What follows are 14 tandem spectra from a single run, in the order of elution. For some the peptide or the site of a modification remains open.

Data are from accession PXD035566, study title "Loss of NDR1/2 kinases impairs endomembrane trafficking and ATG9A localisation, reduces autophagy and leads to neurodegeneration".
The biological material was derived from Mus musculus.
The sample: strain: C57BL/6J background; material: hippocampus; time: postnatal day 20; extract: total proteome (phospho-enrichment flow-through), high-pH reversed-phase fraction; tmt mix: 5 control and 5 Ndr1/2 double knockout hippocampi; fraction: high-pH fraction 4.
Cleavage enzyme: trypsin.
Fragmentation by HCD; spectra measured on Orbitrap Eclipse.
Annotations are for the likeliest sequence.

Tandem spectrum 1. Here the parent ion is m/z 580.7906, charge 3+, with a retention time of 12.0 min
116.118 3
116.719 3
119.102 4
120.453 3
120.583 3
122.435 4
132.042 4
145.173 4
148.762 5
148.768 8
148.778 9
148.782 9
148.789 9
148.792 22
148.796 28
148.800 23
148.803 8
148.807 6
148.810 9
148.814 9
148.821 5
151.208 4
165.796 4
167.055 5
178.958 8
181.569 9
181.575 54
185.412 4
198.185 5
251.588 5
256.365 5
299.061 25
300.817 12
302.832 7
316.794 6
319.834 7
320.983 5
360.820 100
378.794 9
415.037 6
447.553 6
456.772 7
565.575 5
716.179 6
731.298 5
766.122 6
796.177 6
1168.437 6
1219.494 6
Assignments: no ion series assigned
Top hit: none found

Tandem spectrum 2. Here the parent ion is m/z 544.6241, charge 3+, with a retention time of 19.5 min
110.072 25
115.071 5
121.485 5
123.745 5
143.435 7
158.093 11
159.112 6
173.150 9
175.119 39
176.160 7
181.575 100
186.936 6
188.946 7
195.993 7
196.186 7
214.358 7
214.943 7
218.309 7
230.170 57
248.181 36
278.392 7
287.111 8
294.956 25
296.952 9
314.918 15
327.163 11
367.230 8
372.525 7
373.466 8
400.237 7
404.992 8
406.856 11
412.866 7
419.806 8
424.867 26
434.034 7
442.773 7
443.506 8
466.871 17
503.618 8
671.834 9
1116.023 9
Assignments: no ion series assigned
Top hit: not identified

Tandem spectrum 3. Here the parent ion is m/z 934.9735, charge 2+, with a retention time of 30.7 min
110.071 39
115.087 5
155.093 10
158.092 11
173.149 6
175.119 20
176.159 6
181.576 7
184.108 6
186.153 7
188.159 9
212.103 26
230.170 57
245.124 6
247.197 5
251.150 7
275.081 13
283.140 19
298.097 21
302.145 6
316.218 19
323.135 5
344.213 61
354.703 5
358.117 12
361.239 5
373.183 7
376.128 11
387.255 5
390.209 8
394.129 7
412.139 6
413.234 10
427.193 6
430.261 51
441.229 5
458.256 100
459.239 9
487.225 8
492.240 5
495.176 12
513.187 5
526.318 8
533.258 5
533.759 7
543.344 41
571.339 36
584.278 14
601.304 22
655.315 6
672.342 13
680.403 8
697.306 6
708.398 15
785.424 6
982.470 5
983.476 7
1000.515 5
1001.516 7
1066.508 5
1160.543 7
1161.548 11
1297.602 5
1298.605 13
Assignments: no ion series assigned
Top hit: unassigned

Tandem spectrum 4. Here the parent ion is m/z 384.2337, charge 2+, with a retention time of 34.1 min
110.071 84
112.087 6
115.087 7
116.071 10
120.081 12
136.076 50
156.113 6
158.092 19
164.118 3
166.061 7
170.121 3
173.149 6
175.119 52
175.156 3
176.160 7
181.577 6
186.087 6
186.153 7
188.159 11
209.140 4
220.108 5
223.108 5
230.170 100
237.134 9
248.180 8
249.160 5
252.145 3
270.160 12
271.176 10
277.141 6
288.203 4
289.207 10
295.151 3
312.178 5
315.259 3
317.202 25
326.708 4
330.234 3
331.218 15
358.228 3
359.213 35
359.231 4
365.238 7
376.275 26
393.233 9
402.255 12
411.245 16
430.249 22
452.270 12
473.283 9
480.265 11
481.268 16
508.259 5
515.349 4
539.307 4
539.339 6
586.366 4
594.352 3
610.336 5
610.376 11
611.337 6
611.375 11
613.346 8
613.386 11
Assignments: no ion series assigned
Top hit: none found

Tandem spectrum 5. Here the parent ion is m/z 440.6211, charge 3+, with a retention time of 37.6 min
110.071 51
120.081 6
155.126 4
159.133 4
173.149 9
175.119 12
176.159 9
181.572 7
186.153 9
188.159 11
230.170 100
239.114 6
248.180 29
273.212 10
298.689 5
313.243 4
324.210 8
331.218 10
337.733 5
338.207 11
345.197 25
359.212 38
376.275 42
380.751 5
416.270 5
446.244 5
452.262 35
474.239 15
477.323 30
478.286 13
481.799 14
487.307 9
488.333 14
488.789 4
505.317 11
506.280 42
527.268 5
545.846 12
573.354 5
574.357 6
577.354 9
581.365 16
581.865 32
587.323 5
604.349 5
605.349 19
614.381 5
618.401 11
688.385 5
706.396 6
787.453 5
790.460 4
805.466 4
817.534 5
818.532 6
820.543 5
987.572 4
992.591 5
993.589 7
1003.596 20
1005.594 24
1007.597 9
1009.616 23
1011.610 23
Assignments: no ion series assigned
Top hit: unknown

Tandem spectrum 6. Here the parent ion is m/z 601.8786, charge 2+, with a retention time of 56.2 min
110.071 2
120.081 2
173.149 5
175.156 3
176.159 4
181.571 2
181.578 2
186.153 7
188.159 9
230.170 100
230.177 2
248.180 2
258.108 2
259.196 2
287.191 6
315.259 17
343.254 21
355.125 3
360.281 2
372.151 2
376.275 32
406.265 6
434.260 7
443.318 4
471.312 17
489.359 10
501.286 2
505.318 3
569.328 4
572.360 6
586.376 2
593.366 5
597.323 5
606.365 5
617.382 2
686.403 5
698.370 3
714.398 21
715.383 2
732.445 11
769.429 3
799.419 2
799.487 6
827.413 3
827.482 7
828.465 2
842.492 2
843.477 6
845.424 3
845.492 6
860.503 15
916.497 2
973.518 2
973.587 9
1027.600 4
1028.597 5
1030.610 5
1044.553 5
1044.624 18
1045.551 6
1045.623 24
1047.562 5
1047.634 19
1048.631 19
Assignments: no ion series assigned
Top hit: none found

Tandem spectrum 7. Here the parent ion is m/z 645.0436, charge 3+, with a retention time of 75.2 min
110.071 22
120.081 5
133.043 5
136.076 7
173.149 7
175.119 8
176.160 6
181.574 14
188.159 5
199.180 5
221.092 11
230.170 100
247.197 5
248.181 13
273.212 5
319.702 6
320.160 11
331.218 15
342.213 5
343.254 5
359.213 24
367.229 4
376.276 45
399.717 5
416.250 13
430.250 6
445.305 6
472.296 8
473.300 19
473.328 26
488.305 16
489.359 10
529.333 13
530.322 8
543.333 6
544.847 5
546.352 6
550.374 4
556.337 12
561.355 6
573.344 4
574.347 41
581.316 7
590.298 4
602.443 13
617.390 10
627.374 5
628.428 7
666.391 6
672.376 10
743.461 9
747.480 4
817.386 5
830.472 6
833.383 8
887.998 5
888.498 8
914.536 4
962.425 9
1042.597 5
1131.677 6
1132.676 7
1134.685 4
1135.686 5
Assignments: no ion series assigned
Top hit: no reliable match

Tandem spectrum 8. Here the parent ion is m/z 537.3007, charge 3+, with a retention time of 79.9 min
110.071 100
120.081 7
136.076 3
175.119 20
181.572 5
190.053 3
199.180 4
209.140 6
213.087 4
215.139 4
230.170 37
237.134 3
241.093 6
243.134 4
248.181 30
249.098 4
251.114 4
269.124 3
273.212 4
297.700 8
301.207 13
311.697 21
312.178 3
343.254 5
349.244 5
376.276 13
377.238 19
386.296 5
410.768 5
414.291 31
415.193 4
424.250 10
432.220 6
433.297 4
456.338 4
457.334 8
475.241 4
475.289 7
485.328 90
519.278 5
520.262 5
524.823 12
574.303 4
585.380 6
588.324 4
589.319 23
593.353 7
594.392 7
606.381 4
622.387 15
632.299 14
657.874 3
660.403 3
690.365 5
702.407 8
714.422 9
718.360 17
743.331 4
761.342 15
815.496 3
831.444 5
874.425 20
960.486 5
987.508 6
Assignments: no ion series assigned
Top hit: no reliable match

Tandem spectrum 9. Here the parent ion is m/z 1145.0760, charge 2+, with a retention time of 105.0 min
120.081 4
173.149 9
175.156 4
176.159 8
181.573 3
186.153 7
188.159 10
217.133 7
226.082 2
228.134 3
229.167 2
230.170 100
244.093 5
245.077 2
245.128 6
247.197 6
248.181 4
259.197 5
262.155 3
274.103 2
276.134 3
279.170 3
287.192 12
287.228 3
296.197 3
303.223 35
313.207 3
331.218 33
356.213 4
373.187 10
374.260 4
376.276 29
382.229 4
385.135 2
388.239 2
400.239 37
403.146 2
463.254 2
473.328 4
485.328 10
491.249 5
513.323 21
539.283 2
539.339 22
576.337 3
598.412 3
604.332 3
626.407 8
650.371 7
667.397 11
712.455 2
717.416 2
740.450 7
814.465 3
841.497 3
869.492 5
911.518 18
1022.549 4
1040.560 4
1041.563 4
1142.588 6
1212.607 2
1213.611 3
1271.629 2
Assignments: no ion series assigned
Top hit: unidentified

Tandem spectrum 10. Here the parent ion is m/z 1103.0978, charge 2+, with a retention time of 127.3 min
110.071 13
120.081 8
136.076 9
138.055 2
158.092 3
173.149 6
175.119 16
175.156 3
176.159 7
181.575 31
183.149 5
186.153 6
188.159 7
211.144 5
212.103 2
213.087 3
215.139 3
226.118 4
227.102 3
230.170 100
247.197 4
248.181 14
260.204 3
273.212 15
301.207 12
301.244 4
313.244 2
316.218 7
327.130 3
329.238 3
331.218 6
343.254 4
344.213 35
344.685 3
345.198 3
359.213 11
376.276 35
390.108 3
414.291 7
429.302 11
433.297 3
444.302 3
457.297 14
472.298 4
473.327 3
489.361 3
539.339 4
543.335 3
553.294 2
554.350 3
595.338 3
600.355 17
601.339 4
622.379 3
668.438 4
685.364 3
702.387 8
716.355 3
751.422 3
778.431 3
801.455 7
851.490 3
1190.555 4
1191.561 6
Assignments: no ion series assigned
Top hit: none found

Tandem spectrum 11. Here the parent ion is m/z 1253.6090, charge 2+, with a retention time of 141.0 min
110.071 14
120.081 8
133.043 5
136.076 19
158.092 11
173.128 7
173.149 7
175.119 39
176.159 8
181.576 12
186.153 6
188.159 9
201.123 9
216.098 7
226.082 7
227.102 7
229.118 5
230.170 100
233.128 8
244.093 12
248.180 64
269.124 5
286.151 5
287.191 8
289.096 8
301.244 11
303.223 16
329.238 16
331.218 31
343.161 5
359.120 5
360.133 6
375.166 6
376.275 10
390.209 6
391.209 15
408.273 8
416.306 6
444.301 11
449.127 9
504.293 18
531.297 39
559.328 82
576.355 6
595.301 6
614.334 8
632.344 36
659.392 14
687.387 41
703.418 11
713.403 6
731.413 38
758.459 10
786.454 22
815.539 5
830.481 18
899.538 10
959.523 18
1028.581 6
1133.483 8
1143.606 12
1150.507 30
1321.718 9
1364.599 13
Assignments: no ion series assigned
Top hit: no confident match

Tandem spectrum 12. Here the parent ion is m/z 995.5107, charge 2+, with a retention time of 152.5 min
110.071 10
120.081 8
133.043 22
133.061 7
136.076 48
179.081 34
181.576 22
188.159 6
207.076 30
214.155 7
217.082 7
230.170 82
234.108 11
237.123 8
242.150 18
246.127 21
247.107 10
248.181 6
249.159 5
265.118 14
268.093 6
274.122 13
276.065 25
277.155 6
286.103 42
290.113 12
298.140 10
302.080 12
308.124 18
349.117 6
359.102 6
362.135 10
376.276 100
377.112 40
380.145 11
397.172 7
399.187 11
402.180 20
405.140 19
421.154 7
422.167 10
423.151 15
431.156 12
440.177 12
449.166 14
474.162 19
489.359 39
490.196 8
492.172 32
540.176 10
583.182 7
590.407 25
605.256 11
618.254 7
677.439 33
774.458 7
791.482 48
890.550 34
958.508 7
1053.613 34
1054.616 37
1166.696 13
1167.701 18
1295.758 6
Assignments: no ion series assigned
Top hit: none found

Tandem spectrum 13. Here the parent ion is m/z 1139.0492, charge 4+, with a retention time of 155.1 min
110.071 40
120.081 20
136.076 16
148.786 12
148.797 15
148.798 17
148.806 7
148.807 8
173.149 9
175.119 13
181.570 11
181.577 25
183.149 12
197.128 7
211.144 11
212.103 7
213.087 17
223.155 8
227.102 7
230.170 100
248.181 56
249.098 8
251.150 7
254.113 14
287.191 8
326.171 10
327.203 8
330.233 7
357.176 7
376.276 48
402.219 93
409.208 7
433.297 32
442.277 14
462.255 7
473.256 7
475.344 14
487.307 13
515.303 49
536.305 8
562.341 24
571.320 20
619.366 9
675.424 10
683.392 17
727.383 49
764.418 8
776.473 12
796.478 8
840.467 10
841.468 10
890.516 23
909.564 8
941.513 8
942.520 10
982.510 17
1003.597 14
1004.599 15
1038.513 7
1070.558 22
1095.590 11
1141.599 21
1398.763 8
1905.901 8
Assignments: no ion series assigned
Top hit: unassigned

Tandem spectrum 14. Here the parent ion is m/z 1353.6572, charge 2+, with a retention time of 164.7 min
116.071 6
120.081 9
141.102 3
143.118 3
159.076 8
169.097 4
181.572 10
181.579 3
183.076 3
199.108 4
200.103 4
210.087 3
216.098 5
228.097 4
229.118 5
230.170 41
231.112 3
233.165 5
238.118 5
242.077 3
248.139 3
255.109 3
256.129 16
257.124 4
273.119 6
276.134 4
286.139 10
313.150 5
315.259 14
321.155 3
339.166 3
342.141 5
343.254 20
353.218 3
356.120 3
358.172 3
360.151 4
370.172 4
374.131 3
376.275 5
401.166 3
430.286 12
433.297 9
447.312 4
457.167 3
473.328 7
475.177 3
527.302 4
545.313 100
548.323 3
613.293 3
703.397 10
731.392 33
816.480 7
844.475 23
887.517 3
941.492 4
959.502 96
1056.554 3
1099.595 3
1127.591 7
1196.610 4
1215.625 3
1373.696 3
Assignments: no ion series assigned
Top hit: unassigned